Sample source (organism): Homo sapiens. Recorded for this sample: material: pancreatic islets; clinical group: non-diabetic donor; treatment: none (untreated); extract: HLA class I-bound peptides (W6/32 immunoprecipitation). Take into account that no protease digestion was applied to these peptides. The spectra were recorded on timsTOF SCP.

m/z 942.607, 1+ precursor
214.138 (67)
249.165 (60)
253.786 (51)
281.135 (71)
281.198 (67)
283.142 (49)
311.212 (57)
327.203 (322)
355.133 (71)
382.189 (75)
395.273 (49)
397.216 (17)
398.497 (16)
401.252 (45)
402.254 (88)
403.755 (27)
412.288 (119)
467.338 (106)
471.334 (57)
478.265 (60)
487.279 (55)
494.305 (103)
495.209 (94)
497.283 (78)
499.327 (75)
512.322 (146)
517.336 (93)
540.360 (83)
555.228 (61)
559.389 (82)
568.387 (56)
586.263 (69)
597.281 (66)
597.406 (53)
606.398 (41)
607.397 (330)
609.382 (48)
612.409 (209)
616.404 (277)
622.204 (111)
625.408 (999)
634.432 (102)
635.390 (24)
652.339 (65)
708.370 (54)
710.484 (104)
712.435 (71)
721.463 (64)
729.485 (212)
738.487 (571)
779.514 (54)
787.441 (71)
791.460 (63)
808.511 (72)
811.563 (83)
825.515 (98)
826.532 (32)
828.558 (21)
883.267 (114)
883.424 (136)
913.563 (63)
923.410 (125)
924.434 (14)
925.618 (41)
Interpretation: NVLGKLLSV, very strong
Formula: C43H79N11O12; Calculated monoisotopic mass: 941.5910 Da; Bond coverage: 8 of 8; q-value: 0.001; Organism: Homo sapiens; Measured neutral mass: 941.600 Da; Stretches of unproven order: none
Peak assignments: b3 327.203 | internal LGKL 412.288 | b5-H2O 494.305 | b5 512.322 | y5 559.389 | a6 597.406 | b6-H2O 607.397 | y6 616.404 | b6 625.408 | a7 710.484 | b7-NH3 721.463 | y7 729.485 | b7 738.487 | b8-NH3 808.511 | b8 825.515 | b8 isotope 826.532 | y8 828.558